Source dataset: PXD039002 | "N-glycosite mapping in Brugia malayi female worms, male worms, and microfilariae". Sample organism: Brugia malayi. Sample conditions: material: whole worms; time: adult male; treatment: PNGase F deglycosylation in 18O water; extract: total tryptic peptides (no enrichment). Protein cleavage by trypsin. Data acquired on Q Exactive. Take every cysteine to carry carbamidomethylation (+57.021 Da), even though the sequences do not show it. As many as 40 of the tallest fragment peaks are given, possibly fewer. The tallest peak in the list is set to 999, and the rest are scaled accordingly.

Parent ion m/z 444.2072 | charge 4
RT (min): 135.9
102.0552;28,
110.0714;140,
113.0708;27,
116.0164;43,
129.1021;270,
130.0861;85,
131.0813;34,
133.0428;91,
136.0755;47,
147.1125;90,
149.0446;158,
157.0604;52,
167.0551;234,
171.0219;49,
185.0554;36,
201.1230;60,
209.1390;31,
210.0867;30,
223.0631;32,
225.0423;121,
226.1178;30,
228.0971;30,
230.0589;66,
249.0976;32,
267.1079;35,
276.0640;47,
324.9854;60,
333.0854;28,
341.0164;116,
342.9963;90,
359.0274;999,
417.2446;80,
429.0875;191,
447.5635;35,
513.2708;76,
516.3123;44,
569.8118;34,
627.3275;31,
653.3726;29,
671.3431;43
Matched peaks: imm. E 102.0552 | imm. H 110.0714 | y(1)-H2O 129.1021 | y(1)-NH3 130.0861 | a(1) 133.0428 | y(1) 147.1125 | b(2) 276.0640 | b(3) 333.0854 | y(4) 417.2446 | y(12)³⁺ 447.5635 | y(9)²⁺ 513.2708 | y(5) 516.3123 | y(10)²⁺ 569.8118 | y(11)²⁺ 627.3275 | y(6) 653.3726
Peptide call: CDGTSDIDKEHVGNVK
How sure: near certain, 99%
PTMs: only the fixed ones
Chemical formula: C71H116N22O29S
Calculated mass: 1772.7999 Da
Cleavages seen: 10 of 15
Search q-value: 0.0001
From protein: Bm4435 (Bm4435, A0A4E9EYK4)
Protein positions: 239-254
Species: Brugia malayi
Measured neutral mass: 1772.800 Da